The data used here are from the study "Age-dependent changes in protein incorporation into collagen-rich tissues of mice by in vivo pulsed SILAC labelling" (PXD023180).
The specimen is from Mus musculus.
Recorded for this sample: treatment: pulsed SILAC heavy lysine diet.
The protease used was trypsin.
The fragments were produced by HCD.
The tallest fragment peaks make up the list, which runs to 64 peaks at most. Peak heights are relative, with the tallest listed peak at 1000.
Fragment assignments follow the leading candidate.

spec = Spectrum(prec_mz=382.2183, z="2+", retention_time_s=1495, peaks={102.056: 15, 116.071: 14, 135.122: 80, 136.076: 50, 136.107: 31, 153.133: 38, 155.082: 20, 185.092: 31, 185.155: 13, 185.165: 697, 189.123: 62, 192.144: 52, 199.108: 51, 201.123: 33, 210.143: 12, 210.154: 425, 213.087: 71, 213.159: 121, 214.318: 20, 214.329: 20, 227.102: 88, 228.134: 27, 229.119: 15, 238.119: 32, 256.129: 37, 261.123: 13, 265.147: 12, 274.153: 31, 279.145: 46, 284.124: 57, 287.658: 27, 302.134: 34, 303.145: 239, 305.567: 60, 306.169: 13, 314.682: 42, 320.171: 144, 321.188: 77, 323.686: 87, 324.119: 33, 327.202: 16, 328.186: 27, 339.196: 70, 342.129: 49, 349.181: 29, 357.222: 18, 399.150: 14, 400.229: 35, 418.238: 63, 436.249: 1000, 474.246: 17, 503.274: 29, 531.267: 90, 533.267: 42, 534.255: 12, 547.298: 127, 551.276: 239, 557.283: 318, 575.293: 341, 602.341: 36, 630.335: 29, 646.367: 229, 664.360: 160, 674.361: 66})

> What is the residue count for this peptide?
Number of residues: 7.

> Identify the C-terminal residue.
Lysine [K].

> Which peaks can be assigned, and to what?
y1 +K(+6.02) at 153.13, y2 +G at 210.15, y3 +E at 339.20, y4 +P at 436.25, y5 +D at 551.28, y6 +L at 664.36, b2 +VL at 213.16, b3 +D at 328.19, y1-H2O at 135.12, y1-NH3 at 136.11, y2-H2O at 192.14, y3-H2O at 321.19, y4-H2O at 418.24, y5-H2O at 533.27, y5-NH3 at 534.26, a2 at 185.17, int. DP-CO at 185.09, int. PE-CO at 199.11, int. LD-CO at 201.12, int. DP at 213.09, int. PE at 227.10, int. LD at 229.12, int. PEG at 284.12, int. DPE-H2O at 324.12, int. DPE at 342.13, int. DPEG at 399.15, E immonium at 102.06

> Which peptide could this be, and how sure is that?
VLDPEGK(+6.02)
ID confidence: near certain
Alternative assignments: none in contention

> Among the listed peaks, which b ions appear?
b2 and b3.